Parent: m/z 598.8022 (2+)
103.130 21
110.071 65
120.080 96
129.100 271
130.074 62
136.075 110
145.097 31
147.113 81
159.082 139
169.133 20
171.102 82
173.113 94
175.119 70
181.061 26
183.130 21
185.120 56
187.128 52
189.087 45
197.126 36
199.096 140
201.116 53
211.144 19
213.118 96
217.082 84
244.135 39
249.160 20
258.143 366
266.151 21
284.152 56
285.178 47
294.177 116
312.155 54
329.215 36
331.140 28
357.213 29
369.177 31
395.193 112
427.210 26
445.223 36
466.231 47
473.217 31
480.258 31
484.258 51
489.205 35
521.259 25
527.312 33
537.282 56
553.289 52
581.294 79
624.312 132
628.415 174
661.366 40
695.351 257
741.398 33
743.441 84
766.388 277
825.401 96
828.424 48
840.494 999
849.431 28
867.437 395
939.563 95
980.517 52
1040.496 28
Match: ESITAASGWFK
Match confidence: 99%
Other candidates: -
Calculated monoisotopic mass: 1195.5873 Da
Mass error: +2.1 ppm
Matched intensity: 30%
Precursor neutral mass: 1195.590 Da
Residues the ladder does not order: E1-S2
Peaks accounted for:
103.130 21 n/a
110.071 65 n/a
120.080 96 Imm-F
129.100 271 n/a
130.074 62 n/a
136.075 110 n/a
145.097 31 n/a
147.113 81 y1
159.082 139 n/a
169.133 20 n/a
171.102 82 n/a
173.113 94 n/a
175.119 70 n/a
181.061 26 n/a
183.130 21 n/a
185.120 56 n/a
187.128 52 n/a
189.087 45 a2
197.126 36 n/a
199.096 140 n/a
201.116 53 n/a
211.144 19 n/a
213.118 96 n/a
217.082 84 b2
244.135 39 n/a
249.160 20 n/a
258.143 366 n/a
266.151 21 n/a
284.152 56 n/a
285.178 47 n/a
294.177 116 y2
312.155 54 b3-H2O
329.215 36 n/a
331.140 28 internal SGW
357.213 29 internal ITAA
369.177 31 n/a
395.193 112 n/a
427.210 26 n/a
445.223 36 n/a
466.231 47 n/a
473.217 31 n/a
480.258 31 y3
484.258 51 n/a
489.205 35 n/a
521.259 25 n/a
527.312 33 n/a
537.282 56 y4
553.289 52 n/a
581.294 79 n/a
624.312 132 y5
628.415 174 n/a
661.366 40 n/a
695.351 257 y6
741.398 33 n/a
743.441 84 n/a
766.388 277 y7
825.401 96 n/a
828.424 48 n/a
840.494 999 n/a
849.431 28 y8-H2O
867.437 395 y8
939.563 95 n/a
980.517 52 y9
1040.496 28 n/a

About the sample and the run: The proteins had been digested by trypsin.